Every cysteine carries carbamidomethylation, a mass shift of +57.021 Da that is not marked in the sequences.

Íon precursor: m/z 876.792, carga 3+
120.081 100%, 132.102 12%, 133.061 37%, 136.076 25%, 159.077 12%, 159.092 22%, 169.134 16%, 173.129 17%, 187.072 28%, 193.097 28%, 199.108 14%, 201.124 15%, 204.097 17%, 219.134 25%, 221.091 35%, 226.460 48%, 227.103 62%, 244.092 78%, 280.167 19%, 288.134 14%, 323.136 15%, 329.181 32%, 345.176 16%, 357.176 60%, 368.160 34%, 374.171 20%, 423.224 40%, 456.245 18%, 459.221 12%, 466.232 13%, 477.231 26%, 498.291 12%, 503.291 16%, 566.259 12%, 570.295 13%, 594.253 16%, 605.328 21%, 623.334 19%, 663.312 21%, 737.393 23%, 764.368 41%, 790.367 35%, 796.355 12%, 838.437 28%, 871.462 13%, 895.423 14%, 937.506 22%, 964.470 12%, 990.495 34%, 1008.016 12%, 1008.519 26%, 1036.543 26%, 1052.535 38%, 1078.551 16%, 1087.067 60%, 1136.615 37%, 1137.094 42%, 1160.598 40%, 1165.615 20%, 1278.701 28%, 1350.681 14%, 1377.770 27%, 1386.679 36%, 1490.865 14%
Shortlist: {"DAGLVTGGTDNHIVLLDVTSFGLTGR": "secure, 99%"}
Molecular formula: C114H186N32O39; Monoisotopic mass: 2627.3555 Da; Matched intensity: 43%; Bonds covered: 15 of 25; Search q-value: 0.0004; Precursor neutral mass: 2627.354 Da; Order not shown by the fragments: D1-A2, G8-H12, S20-F21, G22-R26
Matched peaks: 503.291 y5, 737.393 y7, 838.437 y8, 937.506 y9, 1052.535 y10, 1165.615 y11, 1278.701 y12, 1377.770 y13, 1490.865 y14, 1008.016 y19^2, 1036.543 y20^2, 1087.067 y21^2, 1136.615 y22^2, 187.072 b2, 244.092 b3, 357.176 b4, 456.245 b5, 1350.681 b14, 1078.551 y21-NH3^2, 159.077 a2, 329.181 a4, 120.081 immonium F, 1008.519 y19^2 isotope

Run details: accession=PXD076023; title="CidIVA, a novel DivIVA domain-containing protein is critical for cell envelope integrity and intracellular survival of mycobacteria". Experimental condition: organism: Mycobacterium smegmatis; material: cell lysate immunoprecipitate; treatment: anti-FLAG pull-down; time: 12 h growth. Digest: trypsin. Instrument used: orbitrap. Fragmentation used: HCD.